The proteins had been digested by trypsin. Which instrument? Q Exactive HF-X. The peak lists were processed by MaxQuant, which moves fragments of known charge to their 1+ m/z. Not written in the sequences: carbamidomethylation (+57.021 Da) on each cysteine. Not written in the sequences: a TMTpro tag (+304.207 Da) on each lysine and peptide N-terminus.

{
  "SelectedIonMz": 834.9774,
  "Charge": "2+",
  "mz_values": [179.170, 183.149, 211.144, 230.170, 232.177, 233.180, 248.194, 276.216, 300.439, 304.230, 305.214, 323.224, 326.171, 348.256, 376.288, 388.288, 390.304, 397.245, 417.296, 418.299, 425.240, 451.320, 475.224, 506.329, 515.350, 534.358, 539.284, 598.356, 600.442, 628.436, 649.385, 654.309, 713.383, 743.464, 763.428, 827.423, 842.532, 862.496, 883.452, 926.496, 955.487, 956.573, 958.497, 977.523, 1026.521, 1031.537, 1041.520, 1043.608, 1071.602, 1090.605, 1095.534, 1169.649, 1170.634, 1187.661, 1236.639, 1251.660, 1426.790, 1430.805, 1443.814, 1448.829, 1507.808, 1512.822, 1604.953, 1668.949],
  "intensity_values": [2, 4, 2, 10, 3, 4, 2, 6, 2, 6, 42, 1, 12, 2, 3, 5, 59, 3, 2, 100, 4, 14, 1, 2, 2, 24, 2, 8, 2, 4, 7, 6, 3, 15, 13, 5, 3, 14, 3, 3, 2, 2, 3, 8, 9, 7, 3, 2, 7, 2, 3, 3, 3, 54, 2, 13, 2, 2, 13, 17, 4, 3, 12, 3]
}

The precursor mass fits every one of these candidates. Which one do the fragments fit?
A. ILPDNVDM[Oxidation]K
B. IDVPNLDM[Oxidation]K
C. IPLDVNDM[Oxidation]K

C, sequence IPLDVNDM[Oxidation]K.

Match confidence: 0.99
Fragment annotation:
* 451.320 = y1
* 598.356 = y2
* 713.383 = y3
* 827.423 = y4
* 926.496 = y5
* 1041.520 = y6
* 1251.660 = y8
* 418.299 = b1
* 515.350 = b2
* 628.436 = b3
* 743.464 = b4
* 842.532 = b5
* 956.573 = b6
* 1071.602 = b7
* 534.358 = y2-64
* 649.385 = y3-64
* 763.428 = y4-64
* 862.496 = y5-64
* 977.523 = y6-64
* 1090.605 = y7-64
* 1187.661 = y8-64
* 390.304 = a1
* 600.442 = a3
* 1043.608 = a7
* 1668.949 = precursor
* 183.149 = int PL-28
* 211.144 = int PL
* 326.171 = int PLD
* 425.240 = int PLDV
* 539.284 = int PLDVN
* 654.309 = int PLDVND
* 305.214 = whole tag